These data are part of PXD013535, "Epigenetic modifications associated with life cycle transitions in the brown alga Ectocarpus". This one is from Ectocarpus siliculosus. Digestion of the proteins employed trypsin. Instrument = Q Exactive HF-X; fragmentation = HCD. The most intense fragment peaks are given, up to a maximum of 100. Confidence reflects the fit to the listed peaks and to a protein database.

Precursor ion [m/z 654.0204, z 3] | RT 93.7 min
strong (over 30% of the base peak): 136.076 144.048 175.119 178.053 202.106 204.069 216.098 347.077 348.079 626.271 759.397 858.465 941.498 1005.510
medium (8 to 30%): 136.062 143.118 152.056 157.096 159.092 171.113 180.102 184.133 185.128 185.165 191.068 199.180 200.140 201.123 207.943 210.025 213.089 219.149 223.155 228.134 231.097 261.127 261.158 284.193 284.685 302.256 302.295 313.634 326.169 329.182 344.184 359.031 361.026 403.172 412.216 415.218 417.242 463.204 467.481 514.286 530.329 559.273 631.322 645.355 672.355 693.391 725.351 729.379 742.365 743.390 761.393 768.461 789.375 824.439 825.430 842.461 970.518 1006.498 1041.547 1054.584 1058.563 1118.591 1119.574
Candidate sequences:
  TNITEIAVIM[Oxidation]VNDLIER: firm, 99%
Modified residues: oxidation on M10; Monoisotopic mass: 1959.0347 Da; Matched intensity: 41%; Bond coverage: 13 of 16; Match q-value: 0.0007; Neutral mass: 1959.039 Da
Labelled peaks:
ion	m/z
y6	759.40
b2	216.10
y7	858.47
y8	1005.51
y8-CH4SO	941.50
y1	175.12
y4	530.33
b7	743.39
y6-NH3	742.37
y9	1118.59
b8	842.46
y9-CH4SO	1054.58
y5	645.36
b3	329.18
TEIA internal	415.22
b4-H2O	412.22
y3	417.24
ITE-H2O internal	326.17
b8-NH3	825.43
b8-H2O	824.44
b6	672.36
ITE internal	344.18
b5	559.27